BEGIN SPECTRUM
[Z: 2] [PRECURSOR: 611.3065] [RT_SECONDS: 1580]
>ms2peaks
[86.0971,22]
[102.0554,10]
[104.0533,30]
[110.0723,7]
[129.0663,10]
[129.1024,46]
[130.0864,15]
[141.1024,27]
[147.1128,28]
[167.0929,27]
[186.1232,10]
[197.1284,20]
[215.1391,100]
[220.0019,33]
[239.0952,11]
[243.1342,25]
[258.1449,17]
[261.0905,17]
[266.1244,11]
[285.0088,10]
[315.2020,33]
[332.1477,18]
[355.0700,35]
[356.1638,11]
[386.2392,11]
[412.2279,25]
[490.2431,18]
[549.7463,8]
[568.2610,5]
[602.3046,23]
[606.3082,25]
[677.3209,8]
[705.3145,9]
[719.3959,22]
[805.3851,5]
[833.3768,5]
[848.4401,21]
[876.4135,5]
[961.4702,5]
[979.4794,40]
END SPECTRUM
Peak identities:
86.0971,Imm-L/I
102.0554,a1
104.0533,Imm-M
110.0723,Imm-H
129.1024,y1-H2O
130.0864,y1-NH3
147.1128,y1
215.1391,a2
243.1342,b2
258.1449,y2-NH3
261.0905,int ME
266.1244,int HQ
332.1477,int H[Carbamidomethyl]H
356.1638,b3-H2O
412.2279,y3
490.2431,y7²⁺
602.3046,precursor-H2O²⁺
606.3082,y4
719.3959,y5
848.4401,y6
961.4702,y7-H2O
979.4794,y7
Proposed peptides:
* EIMELH[Carbamidomethyl]HQK: 0.85
Modifications: carbamidomethylation on H6
Calculated mass: 1220.5972 Da
Precursor error: +1.0 ppm
Share of listed intensity explained: 66%
Protein: Superoxide dismutase [Mn], mitochondrial (Sod2, Q00637)
Position in protein: 38-46
Organism: Drosophila melanogaster
Order not fixed by the main ion series: E1-I2, H7-Q8

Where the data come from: The sample derives from Drosophila melanogaster. Experimental condition: material: flight muscle. Digest: trypsin. Instrument and fragmentation method: Q Exactive HF, HCD.